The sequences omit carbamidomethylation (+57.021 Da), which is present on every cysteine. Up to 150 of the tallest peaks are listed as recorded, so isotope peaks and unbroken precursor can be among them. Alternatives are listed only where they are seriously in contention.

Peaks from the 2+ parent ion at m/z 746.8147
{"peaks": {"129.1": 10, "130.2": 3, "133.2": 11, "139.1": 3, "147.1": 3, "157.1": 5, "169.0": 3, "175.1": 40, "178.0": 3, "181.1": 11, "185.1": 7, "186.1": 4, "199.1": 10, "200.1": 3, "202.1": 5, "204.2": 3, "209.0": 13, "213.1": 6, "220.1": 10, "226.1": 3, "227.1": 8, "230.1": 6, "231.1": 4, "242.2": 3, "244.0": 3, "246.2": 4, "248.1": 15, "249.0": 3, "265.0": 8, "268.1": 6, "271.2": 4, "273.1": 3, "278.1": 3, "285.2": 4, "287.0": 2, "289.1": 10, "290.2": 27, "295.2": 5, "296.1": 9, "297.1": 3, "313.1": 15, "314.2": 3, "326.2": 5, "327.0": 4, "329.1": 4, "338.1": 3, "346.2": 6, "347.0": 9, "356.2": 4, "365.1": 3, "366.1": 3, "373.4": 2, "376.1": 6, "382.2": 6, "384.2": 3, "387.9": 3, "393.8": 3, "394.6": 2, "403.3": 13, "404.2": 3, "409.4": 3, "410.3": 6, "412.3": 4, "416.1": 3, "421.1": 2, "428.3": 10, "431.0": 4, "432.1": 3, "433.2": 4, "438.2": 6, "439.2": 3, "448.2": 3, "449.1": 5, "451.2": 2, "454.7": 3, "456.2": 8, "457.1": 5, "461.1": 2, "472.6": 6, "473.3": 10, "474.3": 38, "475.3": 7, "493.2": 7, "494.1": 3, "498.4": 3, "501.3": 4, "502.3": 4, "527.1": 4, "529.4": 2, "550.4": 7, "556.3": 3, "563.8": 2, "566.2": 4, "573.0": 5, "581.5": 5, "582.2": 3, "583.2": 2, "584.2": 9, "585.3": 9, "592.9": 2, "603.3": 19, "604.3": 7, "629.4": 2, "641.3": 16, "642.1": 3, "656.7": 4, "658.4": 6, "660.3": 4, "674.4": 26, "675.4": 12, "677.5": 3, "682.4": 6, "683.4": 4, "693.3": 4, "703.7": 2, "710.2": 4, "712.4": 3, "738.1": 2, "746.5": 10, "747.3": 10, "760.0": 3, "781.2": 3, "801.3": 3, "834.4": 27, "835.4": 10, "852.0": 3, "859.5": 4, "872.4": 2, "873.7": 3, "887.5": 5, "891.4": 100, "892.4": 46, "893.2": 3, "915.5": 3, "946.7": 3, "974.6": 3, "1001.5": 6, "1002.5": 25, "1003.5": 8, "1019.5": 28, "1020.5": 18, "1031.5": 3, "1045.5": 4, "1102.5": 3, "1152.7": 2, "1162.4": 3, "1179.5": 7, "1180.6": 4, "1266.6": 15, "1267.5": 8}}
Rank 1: EPSCQGCAEALN[Deamidated]R (0.98)
Modifications: deamidation on N12
Molecular formula: C57H93N19O24S2
Error: +4.4 ppm
Bonds covered: 11 of 12
Neutral mass: 1491.615 Da
Peak assignments:
m/z 891.4: y8
m/z 892.4: y8 isotope
m/z 175.1: y1
m/z 474.3: y4
m/z 1019.5: y9
m/z 834.4: y7
m/z 290.2: y2
m/z 674.4: y6
m/z 1002.5: y9-NH3
m/z 603.3: y5
m/z 1020.5: y9 isotope
m/z 641.3: b6-H2O
m/z 1266.6: y11
m/z 403.3: y3
m/z 209.0: b2-H2O
m/z 675.4: y6 isotope
m/z 835.4: y7 isotope
m/z 199.1: a2
m/z 585.3: b5-NH3 or y5-H2O
m/z 296.1: b3-H2O
m/z 584.2: b5-H2O
m/z 1267.5: y11 isotope
m/z 1003.5: y9-NH3 isotope
m/z 456.2: y4-H2O or b4-H2O
m/z 227.1: b2
m/z 1179.5: y10
m/z 475.3: y4 isotope
m/z 604.3: y5 isotope
m/z 157.1: y1-H2O
m/z 1180.6: y10 isotope
m/z 801.3: b7-H2O
m/z 273.1: y2-NH3
m/z 642.1: b6-H2O isotope
m/z 404.2: y3 isotope
m/z 872.4: b8-H2O

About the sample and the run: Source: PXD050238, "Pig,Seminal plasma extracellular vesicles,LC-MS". The sample under study is from Sus scrofa domesticus. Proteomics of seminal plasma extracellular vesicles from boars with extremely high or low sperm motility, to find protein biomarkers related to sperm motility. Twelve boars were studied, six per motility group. Protease for the digest: trypsin. The spectra come from Orbitrap Fusion, and fragmentation was by HCD. Fragment tolerance: 0.5 m/z.